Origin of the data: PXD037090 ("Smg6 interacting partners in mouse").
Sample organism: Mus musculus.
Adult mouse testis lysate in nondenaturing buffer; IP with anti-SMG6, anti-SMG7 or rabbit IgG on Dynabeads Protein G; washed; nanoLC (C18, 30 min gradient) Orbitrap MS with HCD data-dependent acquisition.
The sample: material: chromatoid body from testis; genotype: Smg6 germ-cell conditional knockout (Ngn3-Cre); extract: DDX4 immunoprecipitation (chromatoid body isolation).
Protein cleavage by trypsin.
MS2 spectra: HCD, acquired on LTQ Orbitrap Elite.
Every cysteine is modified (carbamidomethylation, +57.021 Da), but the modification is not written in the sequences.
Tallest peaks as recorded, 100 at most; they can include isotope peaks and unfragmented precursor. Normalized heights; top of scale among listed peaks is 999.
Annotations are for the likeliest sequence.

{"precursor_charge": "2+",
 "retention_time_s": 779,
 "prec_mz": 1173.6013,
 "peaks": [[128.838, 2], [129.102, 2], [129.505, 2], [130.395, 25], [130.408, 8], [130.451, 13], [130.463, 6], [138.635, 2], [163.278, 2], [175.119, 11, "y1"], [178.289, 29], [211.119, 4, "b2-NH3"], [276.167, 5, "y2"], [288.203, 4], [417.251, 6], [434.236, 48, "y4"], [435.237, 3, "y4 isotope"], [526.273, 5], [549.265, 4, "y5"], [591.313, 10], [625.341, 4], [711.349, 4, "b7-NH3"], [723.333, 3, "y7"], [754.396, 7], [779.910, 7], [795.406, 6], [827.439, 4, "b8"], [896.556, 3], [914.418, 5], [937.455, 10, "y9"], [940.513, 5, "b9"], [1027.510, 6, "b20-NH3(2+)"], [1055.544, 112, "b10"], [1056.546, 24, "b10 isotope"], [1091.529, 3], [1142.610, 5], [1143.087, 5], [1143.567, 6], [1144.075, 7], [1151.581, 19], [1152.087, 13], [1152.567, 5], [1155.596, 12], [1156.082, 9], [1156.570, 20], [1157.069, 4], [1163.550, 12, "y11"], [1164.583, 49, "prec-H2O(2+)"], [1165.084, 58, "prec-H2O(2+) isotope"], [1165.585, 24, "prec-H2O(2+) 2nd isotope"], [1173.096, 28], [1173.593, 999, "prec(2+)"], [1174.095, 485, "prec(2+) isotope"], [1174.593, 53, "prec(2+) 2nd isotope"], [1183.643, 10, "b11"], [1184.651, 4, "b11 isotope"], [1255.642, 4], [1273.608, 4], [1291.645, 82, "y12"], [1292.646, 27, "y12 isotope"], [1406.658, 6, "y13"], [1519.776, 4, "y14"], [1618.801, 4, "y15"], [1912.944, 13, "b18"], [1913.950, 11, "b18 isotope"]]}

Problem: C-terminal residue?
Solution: Arginine, symbol R.

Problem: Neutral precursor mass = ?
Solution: Neutral mass: 2345.188 Da; formula: (m/z − 1.00728) × 2.

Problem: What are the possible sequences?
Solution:
  AREATQAVLDKPETLSSDASTR [99%]

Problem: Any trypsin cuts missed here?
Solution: Number missed: 1, directly after R2.

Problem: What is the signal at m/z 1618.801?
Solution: m/z 1618.801 = y15; the last 15 residues (VLDKPETLSSDASTR), charge 1+.

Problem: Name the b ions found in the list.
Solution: b8, b9, b10, b11 and b18.

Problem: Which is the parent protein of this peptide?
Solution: Very long-chain specific acyl-CoA dehydrogenase, mitochondrial (Acadvl, P50544), residues 42 to 63.